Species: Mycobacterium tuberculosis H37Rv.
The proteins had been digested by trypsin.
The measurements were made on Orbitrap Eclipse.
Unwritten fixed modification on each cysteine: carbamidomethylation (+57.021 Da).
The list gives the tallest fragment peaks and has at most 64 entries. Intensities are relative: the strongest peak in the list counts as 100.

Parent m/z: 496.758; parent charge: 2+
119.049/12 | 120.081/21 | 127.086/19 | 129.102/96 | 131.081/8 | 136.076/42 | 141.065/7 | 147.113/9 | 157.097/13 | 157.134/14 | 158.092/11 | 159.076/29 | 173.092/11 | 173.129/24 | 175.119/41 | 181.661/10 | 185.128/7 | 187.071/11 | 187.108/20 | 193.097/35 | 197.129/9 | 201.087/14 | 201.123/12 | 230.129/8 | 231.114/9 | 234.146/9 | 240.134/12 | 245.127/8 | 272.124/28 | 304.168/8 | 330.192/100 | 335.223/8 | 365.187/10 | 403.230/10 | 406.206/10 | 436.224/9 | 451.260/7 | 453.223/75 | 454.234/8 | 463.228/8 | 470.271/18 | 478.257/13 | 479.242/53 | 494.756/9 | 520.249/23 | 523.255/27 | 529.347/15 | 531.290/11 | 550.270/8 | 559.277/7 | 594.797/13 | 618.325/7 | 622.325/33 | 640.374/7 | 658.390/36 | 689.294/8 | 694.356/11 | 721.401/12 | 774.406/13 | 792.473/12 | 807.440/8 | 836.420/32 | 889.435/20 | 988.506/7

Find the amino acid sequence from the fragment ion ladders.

The precursor appears at m/z 496.758 with charge 2+; its neutral mass is 991.501 Da.

From the C-terminus, the y series, with water plus one proton (19.018) as its origin:
y1 147.113: +128.095 = K
y2 234.146: +87.033 = S
y3 365.187: +131.041 = M
y4 436.224: +71.037 = A
y5 523.255: +87.031 = S
y6 622.325: +99.070 = V
y8 836.420: +214.095 = a gap consistent with D + V
The whole peptide (MH+) lies 156.09 above the last y ion, matching a gap consistent with R, or G + V

b ladder, starting at 1.007 for a proton, read from the N-terminus:
b(n) 157.097: +156.090 = a gap consistent with R, or G + V
b(n) 272.124: +115.027 = D

Joining the ladders at b 272.124 and y 622.325: 99.07 = V

Sequence with mass gaps: <156.090>DVVSAMSK.

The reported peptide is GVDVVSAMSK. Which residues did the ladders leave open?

156.090 = GV (calculated 156.090)
Its calculated mass is 991.501 Da, and the precursor gives 991.501.

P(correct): 0.99
Marked peaks: 147.113: y1+ +K, 234.146: y2+ +S, 365.187: y3+ +M, 436.224: y4+ +A, 523.255: y5+ +S, 622.325: y6+ +V, 836.420: y8+ +DV, 157.097: b2+ +GV, 272.124: b3+ +D, 129.102: a2+
Looks chimeric with: DALAEVDDKQLDR (3+), giving 175.119: y1+, 187.071: b2+, 403.230: y3+, 531.290: y4+, 889.435: y7+, 988.506: y8+